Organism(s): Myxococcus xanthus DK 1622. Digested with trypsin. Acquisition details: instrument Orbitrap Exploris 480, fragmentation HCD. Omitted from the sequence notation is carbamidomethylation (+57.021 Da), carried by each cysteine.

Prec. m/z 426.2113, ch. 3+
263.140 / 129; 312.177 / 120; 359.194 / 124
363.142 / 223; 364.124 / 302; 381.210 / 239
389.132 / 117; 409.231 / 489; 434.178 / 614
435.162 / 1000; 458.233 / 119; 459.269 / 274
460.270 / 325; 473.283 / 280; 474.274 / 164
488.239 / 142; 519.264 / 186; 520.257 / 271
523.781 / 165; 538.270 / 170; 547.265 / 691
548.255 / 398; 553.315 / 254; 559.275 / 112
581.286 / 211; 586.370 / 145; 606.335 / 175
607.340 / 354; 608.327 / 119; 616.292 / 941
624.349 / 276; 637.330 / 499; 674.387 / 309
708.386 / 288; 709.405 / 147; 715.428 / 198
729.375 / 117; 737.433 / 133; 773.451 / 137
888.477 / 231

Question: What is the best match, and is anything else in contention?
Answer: (-17.03)-QHDALLGAEDPK (99%)

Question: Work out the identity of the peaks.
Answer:
  359.194 y3+
  488.239 y4+
  559.275 y5+
  616.292 y6+
  729.375 y7+
  364.124 b3+
  435.162 b4+
  548.255 b5+

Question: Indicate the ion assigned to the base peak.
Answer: The ion b4+ accounts for m/z 435.162: the first 4 residues (QHDA), charge 1+.